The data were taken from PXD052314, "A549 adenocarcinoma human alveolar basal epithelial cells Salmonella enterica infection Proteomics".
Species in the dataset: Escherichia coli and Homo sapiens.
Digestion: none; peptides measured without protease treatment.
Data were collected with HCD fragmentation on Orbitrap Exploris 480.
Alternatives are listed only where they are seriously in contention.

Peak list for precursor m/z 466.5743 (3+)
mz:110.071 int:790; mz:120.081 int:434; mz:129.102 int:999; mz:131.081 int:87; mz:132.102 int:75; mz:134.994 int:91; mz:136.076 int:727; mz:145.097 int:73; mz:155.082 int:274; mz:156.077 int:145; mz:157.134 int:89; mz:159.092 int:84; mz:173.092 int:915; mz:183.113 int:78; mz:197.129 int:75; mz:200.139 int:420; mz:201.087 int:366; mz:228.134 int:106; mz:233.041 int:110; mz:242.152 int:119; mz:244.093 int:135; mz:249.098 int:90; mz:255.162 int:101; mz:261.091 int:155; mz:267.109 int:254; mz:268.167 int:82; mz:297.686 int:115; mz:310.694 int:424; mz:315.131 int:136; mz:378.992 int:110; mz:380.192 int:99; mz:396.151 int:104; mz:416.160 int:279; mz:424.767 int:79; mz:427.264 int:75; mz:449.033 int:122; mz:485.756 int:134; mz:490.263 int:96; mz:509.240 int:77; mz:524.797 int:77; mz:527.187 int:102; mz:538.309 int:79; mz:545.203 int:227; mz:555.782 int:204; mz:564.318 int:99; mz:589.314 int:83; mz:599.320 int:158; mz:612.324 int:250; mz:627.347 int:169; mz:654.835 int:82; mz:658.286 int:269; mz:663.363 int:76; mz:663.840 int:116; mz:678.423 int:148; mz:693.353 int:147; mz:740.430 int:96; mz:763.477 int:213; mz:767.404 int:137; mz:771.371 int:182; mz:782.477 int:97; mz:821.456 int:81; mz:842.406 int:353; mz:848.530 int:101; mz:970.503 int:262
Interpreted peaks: 110.071 immonium H | 173.092 a2 | 201.087 b2 | 261.091 y2-H2O | 315.131 b3 | 380.192 int. IEH | 396.151 int. EHE | 416.160 y3 | 427.264 b8^2+ | 485.756 y8^2+ | 509.240 int. IEHE | 527.187 y4-H2O | 545.203 y4 | 599.320 y10^2+ | 627.347 b6 | 654.835 y11-H2O^2+ | 658.286 y5 | 663.840 y11^2+ | 740.430 b7 | 771.371 y6 | 842.406 y7 | 970.503 y8
Top hit: AENIKALIEHEM
ID confidence: almost certain, 99%
Theoretical neutral mass: 1396.7021 Da | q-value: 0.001 | Observed mass: 1396.701 Da